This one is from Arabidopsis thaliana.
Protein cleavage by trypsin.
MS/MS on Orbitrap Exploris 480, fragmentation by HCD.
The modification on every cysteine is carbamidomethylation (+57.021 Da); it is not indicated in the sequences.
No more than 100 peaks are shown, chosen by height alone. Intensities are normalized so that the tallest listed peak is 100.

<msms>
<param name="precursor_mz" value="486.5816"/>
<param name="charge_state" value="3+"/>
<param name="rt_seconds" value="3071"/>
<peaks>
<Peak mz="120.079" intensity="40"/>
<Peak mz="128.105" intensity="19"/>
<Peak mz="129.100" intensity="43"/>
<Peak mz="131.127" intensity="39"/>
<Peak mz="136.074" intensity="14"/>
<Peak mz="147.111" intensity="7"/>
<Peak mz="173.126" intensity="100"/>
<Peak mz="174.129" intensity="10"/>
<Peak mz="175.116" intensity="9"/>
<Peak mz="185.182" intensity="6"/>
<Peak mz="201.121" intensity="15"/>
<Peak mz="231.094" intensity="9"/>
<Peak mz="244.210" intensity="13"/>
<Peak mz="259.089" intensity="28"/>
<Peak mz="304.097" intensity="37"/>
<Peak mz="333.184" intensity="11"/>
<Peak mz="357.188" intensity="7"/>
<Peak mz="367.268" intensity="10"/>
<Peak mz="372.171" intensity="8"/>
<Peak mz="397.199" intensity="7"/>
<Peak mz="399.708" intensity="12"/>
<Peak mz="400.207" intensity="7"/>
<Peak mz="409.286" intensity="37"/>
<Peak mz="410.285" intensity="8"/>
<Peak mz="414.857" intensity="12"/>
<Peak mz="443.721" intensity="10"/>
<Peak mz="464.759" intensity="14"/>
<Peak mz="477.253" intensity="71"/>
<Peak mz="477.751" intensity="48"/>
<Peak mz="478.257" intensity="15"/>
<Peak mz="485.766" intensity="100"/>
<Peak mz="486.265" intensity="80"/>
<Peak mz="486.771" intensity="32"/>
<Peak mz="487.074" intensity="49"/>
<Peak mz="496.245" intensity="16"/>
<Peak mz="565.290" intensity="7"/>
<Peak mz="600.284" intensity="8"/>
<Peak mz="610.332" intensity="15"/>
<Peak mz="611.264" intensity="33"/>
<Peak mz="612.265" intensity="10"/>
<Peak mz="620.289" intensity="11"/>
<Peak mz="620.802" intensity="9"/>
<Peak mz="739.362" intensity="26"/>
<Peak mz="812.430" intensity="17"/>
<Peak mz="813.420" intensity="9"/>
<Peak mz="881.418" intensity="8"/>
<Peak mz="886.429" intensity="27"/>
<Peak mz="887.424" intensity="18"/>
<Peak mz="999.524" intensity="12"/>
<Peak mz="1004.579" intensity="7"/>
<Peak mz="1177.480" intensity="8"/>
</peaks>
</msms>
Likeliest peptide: TVEEIFKDYSAR
Chance of being right: 0.99
Molecular formula: C65H100N16O22
Theoretical neutral mass: 1456.7198 Da
Intensity explained: 32%
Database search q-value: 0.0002
Protein: PHD finger protein ALFIN-LIKE 2 (AL2, Q9SRM4)
Position in protein: 12-23
Species: Arabidopsis thaliana
Neutral mass: 1456.723 Da
Interpreted peaks:
* 120.08 = Imm-F
* 136.07 = Imm-Y
* 173.13 = a_2
* 174.13 = a_2 13C
* 175.12 = y_1
* 201.12 = b_2
* 333.18 = y_3
* 372.17 = int. EEI
* 443.72 = y_7^2+
* 496.25 = y_4
* 611.26 = y_5
* 612.27 = y_5 13C
* 620.29 = y_10-H2O^2+
* 739.36 = y_6
* 886.43 = y_7
* 887.42 = y_7 13C
* 999.52 = y_8